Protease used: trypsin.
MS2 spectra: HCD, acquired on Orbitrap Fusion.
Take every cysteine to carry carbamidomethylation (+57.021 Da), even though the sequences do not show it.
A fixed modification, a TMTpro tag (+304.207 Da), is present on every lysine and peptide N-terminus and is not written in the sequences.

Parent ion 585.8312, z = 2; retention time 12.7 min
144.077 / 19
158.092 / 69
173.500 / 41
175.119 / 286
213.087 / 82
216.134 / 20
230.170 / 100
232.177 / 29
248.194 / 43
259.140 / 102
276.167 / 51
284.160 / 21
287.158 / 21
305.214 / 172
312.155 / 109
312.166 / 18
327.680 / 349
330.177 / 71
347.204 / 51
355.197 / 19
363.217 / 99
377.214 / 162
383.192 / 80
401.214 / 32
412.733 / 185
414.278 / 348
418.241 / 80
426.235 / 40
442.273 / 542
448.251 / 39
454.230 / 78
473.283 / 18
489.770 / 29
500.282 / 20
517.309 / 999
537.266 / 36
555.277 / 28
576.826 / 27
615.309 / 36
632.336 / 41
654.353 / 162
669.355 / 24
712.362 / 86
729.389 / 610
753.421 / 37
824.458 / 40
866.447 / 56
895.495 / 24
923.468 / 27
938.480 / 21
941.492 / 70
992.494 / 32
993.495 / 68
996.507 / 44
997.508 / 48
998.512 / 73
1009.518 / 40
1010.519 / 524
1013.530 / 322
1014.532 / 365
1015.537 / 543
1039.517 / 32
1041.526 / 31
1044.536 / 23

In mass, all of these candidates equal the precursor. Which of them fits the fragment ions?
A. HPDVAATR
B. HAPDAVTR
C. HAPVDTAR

A

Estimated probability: 0.99
Marked peaks: 175.119 = y1 | 276.167 = y2 | 347.204 = y3 | 418.241 = y4 | 517.309 = y5 | 632.336 = y6 | 729.389 = y7 | 442.273 = b1 | 654.353 = b3 | 753.421 = b4 | 377.214 = b4++ | 824.458 = b5 | 412.733 = b5++ | 895.495 = b6 | 448.251 = b6++ | 158.092 = y1-NH3 | 259.140 = y2-NH3 | 330.177 = y3-NH3 | 401.214 = y4-NH3 | 500.282 = y5-NH3 | 615.309 = y6-NH3 | 712.362 = y7-NH3 | 489.770 = b7-H2O++ | 414.278 = a1 | 576.826 = p-H2O++ | 213.087 = internal PD | 312.155 = internal PDV | 383.192 = internal PDVA | 454.230 = internal PDVAA | 555.277 = internal PDVAAT | 305.214 = intact tag